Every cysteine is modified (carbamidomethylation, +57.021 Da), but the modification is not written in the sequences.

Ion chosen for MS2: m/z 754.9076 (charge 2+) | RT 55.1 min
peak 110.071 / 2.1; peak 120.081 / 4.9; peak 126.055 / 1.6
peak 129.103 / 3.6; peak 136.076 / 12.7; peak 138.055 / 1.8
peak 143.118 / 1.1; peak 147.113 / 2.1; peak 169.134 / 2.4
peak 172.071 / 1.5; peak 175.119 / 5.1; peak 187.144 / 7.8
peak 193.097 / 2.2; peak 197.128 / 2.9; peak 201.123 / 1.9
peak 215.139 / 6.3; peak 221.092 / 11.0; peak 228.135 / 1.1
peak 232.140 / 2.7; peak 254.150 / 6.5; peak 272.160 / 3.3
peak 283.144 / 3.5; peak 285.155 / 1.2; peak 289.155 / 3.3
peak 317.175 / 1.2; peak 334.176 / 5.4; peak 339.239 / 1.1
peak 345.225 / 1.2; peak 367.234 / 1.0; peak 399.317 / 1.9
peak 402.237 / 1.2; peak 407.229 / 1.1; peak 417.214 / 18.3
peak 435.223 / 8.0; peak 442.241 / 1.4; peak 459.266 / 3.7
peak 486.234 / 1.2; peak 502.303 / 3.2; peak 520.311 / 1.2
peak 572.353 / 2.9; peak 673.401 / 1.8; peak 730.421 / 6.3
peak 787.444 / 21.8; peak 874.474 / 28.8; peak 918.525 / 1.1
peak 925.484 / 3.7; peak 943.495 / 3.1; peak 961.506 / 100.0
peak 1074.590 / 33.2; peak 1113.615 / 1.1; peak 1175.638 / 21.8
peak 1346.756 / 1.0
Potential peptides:
#1 YGLTISSGGTINLGR	almost certain
PTMs: none
Chemical formula: C65H109N19O22
Calculated mass: 1507.7995 Da
Mass error: +0.8 ppm
Intensity explained: 87%
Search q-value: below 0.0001
Measured neutral mass: 1507.801 Da
Order not shown by the fragments: Y1-G2
Peaks accounted for:
- 136.076: imm(Y)
- 175.119: y1
- 187.144: int. LT-CO
- 193.097: a2
- 197.128: int. LT-H2O
- 201.123: int. IS
- 215.139: int. LT
- 221.092: b2
- 228.135: int. IN
- 232.140: y2
- 254.150: int. GLT-H2O
- 272.160: int. GLT
- 285.155: int. NLG
- 334.176: b3
- 345.225: y3
- 407.229: a4
- 417.214: b4-H2O
- 435.223: b4
- 442.241: y4-NH3
- 459.266: y4
- 572.353: y5
- 673.401: y6
- 730.421: y7
- 787.444: y8
- 874.474: y9
- 943.495: y10-H2O
- 961.506: y10
- 1074.590: y11
- 1175.638: y12

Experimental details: Source organism: Schistosoma mansoni. Sample details: material: esophageal fragment; time: adult, 45 days after mouse infection. The sample was digested using trypsin.